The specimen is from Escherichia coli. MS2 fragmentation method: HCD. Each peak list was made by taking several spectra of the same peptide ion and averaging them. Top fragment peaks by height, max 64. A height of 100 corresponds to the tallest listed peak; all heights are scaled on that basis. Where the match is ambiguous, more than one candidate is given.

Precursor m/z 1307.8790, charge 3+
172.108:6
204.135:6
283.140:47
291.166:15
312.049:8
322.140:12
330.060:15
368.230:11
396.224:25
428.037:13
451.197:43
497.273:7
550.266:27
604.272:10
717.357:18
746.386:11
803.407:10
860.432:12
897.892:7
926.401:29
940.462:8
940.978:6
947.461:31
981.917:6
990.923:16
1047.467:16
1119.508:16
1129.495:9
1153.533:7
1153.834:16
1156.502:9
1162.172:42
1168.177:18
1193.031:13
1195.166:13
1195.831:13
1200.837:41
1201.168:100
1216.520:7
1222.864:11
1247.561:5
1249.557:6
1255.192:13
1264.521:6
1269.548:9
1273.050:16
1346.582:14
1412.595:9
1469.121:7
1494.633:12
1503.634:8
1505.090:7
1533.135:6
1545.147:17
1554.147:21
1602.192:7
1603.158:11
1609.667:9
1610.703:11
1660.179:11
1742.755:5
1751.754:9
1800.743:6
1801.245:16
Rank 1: SAYPGQITS(+79.97)NMFC(+57.02)AGYLEGGKDSC(+57.02)QGDSGGPVVC(+57.02)SGK [85%]; or SAYPGQIT(+79.97)SNMFC(+57.02)AGYLEGGKDSC(+57.02)QGDSGGPVVC(+57.02)SGK [10%]
Positional isomers that this scan does not fully resolve.
Mods: phosphorylation on S9, carbamidomethylation on C13, carbamidomethylation on C24 and carbamidomethylation on C34
Chemical formula: C159H246N45O61PS4
Explained intensity: 69%
Bond coverage: 24 of 36
Order not shown by the fragments: S1-A2, P4-Q6, T8-S9, N10-M11, A14-Y16, G20-K21, S23-C24, G26-D27, P31-V32, G36-K37
Peak labels (first sequence): y2 (204.14), int PGQ (283.14), y3 (291.17), b3 (322.14), int PGQI (396.22), y4 (451.20), int PGQIT (497.27), y5 (550.27), b6 (604.27), b7 (717.36), y7 (746.39), y8 (803.41), y9 (860.43), y18 2+ (897.89), y19 2+ (926.40), y10 (947.46), y20-H2O 2+ (981.92), y20 2+ (990.92), y21 2+ (1047.47), y12 (1119.51), y24 2+ (1193.03), y34 3+ (1200.84), y34 3+ isotope (1201.17), y13 (1247.56), y35 3+ (1255.19), y25-NH3 2+ (1264.52), y25 2+ (1273.05), y26 2+ (1346.58), y28 2+ (1469.12), y15 (1494.63), y29-H3PO4 2+ (1503.63), y30-H3PO4 2+ (1554.15), y16 (1609.67), y31-H3PO4 2+ (1610.70), y34-H3PO4 2+ (1751.75), y34 2+ (1800.74), y34 2+ isotope (1801.25)